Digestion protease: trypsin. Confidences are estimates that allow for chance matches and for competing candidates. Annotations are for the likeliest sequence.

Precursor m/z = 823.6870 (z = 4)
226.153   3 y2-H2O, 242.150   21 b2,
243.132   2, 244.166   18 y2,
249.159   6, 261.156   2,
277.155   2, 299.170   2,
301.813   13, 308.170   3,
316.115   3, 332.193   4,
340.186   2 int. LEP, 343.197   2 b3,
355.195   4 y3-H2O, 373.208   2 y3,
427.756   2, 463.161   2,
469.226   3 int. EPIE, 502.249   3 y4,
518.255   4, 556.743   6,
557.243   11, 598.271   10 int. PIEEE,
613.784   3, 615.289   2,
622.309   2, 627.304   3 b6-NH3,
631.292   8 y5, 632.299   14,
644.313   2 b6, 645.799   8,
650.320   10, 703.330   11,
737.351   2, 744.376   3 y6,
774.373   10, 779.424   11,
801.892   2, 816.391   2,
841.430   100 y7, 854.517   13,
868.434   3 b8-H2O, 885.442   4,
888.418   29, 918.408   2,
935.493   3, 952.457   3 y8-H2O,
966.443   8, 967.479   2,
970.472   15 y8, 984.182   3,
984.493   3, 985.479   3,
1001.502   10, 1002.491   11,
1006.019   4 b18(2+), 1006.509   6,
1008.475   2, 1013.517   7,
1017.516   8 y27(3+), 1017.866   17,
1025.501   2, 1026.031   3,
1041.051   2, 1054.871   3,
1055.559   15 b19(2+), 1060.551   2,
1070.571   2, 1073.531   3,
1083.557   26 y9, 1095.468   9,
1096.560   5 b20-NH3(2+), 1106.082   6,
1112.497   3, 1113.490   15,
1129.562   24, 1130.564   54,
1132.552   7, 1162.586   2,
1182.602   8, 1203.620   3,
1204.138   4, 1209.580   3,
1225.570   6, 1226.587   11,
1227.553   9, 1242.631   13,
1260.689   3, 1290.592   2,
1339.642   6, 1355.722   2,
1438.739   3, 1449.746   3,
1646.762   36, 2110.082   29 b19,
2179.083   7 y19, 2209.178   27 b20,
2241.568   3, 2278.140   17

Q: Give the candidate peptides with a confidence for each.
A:
  IQTTEAELKVESVEREPAVVLEPIEEEPK: 0.99
Probable second peptide in the scan: GHLDNISNNM(+15.99)LIGAINAANGEANK/3 at m/z 823.08, with 261.156 -> y2 | 308.170 -> b3 | 332.193 -> y3 | 518.255 -> y5 | 632.299 -> y6 | 650.320 -> b6 | 703.330 -> y7 | 737.351 -> b7 | 774.373 -> y8 | 888.418 -> y9 | 1001.502 -> y10 | 1129.562 -> y12 | 1355.722 -> y14